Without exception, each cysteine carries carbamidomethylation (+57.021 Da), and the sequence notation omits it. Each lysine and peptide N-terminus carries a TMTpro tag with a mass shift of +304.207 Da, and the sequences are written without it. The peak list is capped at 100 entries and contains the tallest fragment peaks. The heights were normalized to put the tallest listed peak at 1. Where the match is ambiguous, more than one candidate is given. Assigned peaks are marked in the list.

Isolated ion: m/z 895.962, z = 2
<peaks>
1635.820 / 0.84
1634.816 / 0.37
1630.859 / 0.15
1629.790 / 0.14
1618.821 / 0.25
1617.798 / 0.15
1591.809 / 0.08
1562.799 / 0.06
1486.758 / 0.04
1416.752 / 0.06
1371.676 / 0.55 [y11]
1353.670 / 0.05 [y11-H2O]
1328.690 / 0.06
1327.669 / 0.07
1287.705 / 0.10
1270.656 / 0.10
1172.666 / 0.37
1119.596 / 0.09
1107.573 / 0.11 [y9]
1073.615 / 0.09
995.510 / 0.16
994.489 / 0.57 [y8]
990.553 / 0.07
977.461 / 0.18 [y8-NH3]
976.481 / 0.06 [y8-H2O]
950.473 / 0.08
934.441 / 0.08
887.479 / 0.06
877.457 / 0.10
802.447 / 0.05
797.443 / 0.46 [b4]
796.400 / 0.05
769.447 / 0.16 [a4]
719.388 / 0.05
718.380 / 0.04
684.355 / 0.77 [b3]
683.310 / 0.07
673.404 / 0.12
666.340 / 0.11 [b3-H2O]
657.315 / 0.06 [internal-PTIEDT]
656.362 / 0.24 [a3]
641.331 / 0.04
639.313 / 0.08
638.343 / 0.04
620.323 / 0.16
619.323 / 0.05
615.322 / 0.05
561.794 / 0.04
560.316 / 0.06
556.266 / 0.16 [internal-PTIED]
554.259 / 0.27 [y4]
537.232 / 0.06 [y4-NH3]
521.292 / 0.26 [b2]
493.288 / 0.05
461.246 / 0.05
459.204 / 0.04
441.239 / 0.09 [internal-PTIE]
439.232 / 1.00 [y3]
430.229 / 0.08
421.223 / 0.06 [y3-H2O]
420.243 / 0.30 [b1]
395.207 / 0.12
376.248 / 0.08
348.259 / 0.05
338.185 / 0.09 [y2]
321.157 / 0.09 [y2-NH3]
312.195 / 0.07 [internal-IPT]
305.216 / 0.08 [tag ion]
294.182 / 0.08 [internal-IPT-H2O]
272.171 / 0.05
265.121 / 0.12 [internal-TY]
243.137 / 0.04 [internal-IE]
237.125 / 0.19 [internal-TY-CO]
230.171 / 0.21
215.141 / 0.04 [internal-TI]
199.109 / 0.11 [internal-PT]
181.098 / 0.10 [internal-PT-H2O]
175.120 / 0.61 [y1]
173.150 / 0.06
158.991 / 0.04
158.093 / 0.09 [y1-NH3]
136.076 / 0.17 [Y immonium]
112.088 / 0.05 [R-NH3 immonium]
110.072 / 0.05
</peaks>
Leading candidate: DTYIPTIEDTYR
Assignment confidence: secure, 99%
Could also be: none
Modified residues: only the fixed ones; Elemental formula: C74[13C]7H124N16[15N]2O27; Monoisotopic mass: 1789.9059 Da; Explained intensity: 58%; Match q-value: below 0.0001; Organism: Mus musculus

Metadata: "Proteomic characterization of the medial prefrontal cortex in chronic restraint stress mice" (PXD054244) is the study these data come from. Sample species: Mus musculus. Recorded for this sample: material: medial prefrontal cortex. Cleavage enzyme: trypsin. The mass spectrometer was Orbitrap Fusion Lumos.